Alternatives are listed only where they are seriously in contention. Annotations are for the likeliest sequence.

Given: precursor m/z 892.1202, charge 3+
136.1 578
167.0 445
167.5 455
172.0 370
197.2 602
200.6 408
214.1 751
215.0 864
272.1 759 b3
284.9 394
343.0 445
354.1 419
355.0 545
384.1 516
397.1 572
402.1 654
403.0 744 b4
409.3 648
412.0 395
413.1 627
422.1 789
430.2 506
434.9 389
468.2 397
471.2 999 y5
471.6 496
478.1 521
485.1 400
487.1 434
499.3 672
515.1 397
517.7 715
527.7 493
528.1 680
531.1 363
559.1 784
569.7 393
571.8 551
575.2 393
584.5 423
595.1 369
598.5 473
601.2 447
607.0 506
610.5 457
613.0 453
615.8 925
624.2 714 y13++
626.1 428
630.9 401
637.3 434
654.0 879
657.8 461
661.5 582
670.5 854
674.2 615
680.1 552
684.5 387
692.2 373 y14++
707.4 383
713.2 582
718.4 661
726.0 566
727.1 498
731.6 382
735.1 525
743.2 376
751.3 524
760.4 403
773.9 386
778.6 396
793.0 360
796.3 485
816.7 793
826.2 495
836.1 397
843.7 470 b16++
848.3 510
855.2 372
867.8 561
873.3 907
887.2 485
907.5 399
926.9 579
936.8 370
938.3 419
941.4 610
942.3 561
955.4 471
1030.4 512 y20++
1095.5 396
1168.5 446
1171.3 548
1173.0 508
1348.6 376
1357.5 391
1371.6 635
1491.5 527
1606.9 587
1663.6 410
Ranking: {"GVDMVLMLSTMLHSIGVGNM[+15.9949]TPAGVK": "30%", "GVDMVLM[+15.9949]LSTMLHSIGVGNMTPAGVK": "30%", "GVDMVLMLSTM[+15.9949]LHSIGVGNMTPAGVK": "25%", "none of these": "15%"}
Source protein: ornithine cyclodeaminase (Tery_4659, Q10VU6); Protein's organism: Trichodesmium erythraeum; Neutral mass: 2673.339 Da

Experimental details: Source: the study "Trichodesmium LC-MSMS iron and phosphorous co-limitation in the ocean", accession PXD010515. Sample from Trichodesmium erythraeum IMS101. Sample details: strain: IMS101. Digest: trypsin. Acquired on Orbitrap Fusion. Fragment masses are of low resolution, good to about 0.5 m/z.